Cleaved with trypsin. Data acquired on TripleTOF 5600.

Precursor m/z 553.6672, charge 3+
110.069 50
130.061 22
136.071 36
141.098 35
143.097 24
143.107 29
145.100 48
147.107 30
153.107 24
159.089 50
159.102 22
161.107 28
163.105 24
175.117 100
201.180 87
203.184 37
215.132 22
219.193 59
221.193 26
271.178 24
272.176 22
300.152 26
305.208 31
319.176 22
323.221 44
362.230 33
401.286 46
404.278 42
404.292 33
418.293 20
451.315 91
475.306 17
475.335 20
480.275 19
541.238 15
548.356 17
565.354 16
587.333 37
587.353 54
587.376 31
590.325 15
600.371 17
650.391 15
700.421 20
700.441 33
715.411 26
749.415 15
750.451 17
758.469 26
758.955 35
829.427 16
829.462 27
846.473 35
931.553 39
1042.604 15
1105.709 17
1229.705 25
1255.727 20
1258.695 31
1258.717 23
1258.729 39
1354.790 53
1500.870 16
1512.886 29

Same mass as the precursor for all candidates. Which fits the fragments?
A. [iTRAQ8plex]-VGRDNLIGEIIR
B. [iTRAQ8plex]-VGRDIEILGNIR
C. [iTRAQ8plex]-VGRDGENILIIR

Best fit: A
Match counts for b and y ions: 10 for A, 4 for B and 6 for C.

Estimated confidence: 0.99
Ion assignments:
175.117 y1
587.353 y5
1354.790 b10-NH3
401.286 y3
404.278 b1
846.473 b5
700.441 y6
1258.695 b9
829.462 b5-NH3
715.411 b4-NH3
271.178 y2-NH3
1255.727 y11
480.275 b6 2+
600.371 b3-NH3
1042.604 y9